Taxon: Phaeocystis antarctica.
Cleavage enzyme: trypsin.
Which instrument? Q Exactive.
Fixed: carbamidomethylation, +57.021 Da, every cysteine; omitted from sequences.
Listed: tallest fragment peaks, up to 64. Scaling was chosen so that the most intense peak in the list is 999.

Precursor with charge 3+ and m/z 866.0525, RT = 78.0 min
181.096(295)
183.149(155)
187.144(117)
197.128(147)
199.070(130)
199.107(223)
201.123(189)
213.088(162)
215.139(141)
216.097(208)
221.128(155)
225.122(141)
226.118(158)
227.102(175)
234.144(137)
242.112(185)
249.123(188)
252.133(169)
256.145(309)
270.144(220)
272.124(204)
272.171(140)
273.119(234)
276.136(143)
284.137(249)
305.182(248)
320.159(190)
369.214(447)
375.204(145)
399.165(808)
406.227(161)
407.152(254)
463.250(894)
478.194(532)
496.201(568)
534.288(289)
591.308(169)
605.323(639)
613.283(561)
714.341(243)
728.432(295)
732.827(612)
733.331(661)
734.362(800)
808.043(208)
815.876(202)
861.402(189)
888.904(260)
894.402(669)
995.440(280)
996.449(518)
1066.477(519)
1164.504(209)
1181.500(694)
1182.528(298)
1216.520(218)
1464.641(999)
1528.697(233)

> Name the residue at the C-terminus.
The residue is lysine (K).

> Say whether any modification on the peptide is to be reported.
Negative.

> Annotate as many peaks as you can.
{"305.182": "y(3) +GTK", "406.227": "y(4) +T", "463.250": "y(5) +G", "534.288": "y(6) +A", "605.323": "y(7) +A", "734.362": "y(8) +E", "894.402": "y(9) +C", "995.440": "y(10) +T", "1066.477": "y(11) +A", "1181.500": "y(12) +D", "1464.641": "y(14) +PW", "732.827": "y(14)^2+", "613.283": "b(6)", "714.341": "b(7) +T", "861.402": "b(8) +F", "1164.504": "y(12)-17", "496.201": "b(5)-18", "181.096": "int(PT-18)", "199.107": "int(PT)", "201.123": "int(VT)", "213.088": "int(DP)", "216.097": "int(GTG)", "221.128": "int(TF-28)", "227.102": "int(EP)", "249.123": "int(TF)", "252.133": "int(PTA-18)", "256.145": "int(PW-28)", "270.144": "int(PTA)", "272.124": "int(AAE)", "284.137": "int(PW)", "320.159": "int(TFA)", "369.214": "int(PTAV)", "399.165": "int(PWD)", "733.331": "y(14)^2+ isotope"}

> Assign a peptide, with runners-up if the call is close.
EDPTAVTFAAEPWDATCEAAGTGTK
Certainty: 99%
Other possibilities: none close

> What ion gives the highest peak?
For m/z 1464.641, the assignment is y(14): the last 14 residues (PWDATCEAAGTGTK), charge 1+.